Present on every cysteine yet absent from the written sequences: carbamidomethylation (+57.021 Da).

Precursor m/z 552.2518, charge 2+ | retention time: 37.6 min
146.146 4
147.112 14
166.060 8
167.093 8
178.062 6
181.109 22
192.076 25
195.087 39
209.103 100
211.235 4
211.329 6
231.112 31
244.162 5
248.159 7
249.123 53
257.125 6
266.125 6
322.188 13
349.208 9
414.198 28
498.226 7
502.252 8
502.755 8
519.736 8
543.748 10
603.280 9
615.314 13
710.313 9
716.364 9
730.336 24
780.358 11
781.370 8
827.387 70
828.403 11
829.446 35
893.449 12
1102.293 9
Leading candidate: EFPDHETTK (confidence 0.99)
Chemical formula: C48H70N12O18
Precursor error: -3.7 ppm
Share of listed intensity explained: 38%
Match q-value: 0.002
Protein match: Peptidase (B9G79_12430, A0A1Z3NA32)
Position in protein: 230-238
Stretches of unproven order: E1-F2, H5-E6
Fragment ions:
146.146 4 unknown
147.112 14 y1
166.060 8 unknown
167.093 8 unknown
178.062 6 unknown
181.109 22 unknown
192.076 25 unknown
195.087 39 unknown
209.103 100 unknown
211.235 4 unknown
211.329 6 unknown
231.112 31 y4-NH3++
244.162 5 unknown
248.159 7 y2
249.123 53 a2
257.125 6 unknown
266.125 6 unknown
322.188 13 unknown
349.208 9 y3
414.198 28 y7++
498.226 7 unknown
502.252 8 unknown
502.755 8 unknown
519.736 8 unknown
543.748 10 unknown
603.280 9 unknown
615.314 13 y5
710.313 9 unknown
716.364 9 unknown
730.336 24 y6
780.358 11 unknown
781.370 8 unknown
827.387 70 y7
828.403 11 unknown
829.446 35 unknown
893.449 12 unknown
1102.293 9 unknown

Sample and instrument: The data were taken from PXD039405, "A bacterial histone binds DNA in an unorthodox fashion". Conditions of this sample: organism: Bdellovibrio bacteriovorus; material: cells; extract: whole cell extract; method: Q Exactive, HCD, 120 min gradient. The digest was prepared with trypsin. Acquired with HCD fragmentation.